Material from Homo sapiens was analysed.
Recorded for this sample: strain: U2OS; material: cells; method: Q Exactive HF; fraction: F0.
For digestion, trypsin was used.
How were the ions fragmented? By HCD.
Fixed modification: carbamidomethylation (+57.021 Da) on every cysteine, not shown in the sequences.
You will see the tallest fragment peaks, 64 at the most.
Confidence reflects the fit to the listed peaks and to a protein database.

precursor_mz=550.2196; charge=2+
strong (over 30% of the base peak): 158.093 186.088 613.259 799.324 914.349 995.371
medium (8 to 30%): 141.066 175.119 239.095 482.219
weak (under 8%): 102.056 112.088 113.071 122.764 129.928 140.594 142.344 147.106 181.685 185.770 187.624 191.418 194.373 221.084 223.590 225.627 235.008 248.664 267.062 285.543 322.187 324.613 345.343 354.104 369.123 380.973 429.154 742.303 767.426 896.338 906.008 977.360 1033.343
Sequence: NADGEMCFR (99%)
Elemental formula: C43H66N14O16S2
Precursor mass error: +2.2 ppm
Explained intensity: 65%
Cleavages seen: 7 of 8
Precursor neutral mass: 1098.425 Da
Annotated peaks:
- 175.119: y1
- 322.187: y2
- 482.219: y3
- 613.259: y4
- 742.303: y5
- 799.324: y6
- 914.349: y7
- 186.088: b2
- 896.338: y7-H2O
- 158.093: a2
- 102.056: Imm-E
- 112.088: Imm-R-NH3